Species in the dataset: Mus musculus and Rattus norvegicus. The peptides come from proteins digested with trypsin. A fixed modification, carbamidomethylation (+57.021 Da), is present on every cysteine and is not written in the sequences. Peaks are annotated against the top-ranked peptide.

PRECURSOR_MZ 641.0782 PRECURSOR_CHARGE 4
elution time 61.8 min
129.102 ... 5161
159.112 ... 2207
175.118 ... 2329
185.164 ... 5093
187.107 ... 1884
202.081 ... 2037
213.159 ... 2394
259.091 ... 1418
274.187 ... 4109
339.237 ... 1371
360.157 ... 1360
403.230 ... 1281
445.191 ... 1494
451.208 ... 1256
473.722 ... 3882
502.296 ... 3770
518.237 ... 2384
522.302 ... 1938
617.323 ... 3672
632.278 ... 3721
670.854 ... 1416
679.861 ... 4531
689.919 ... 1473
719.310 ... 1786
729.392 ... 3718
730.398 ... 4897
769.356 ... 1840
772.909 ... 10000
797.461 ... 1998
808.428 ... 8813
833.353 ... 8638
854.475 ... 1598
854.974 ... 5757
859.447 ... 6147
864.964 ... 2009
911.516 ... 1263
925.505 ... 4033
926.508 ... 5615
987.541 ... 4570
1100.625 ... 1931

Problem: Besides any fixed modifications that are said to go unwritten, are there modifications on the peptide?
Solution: Modified: yes (oxidation on M3).

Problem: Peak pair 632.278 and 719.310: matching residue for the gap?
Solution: A difference of 87.032 is observed; it matches serine (S), residue mass 87.032.

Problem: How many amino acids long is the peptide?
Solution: It contains 22 residues.

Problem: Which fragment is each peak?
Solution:
- int SV-CO, 159.112
- y1, 175.118
- int SV, 187.107
- int NS, 202.081
- int EE, 259.091
- y2, 274.187
- b6^2, 360.157
- y3, 403.230
- int SVEE, 445.191
- b8^2, 473.722
- y4, 502.296
- b4, 518.237
- y5, 617.323
- b5, 632.278
- y11-H2O^2, 670.854
- y11^2, 679.861
- b6, 719.310
- y12^2, 729.392
- b7-CH4SO, 769.356
- y13^2, 772.909
- y14^2, 808.428
- b7, 833.353
- y7, 859.447
- y15^2, 864.964
- y8, 987.541
- y9, 1100.625

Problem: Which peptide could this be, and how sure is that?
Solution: DRM[Oxidation]VNSNLASVEELKEIDVEVR [almost certain, 99%]

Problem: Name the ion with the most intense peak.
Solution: Peak m/z 772.909 -> y13^2: the last 13 residues (SVEELKEIDVEVR), charge 2+.

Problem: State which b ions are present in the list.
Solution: b4, b5, b6, b7 and b8.

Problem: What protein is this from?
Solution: Pyruvate dehydrogenase E1 component subunit alpha, somatic form, mitochondrial (Pdha1, P35486, Mus musculus), residues 322 to 343 (other genes whose proteins hold it: 2).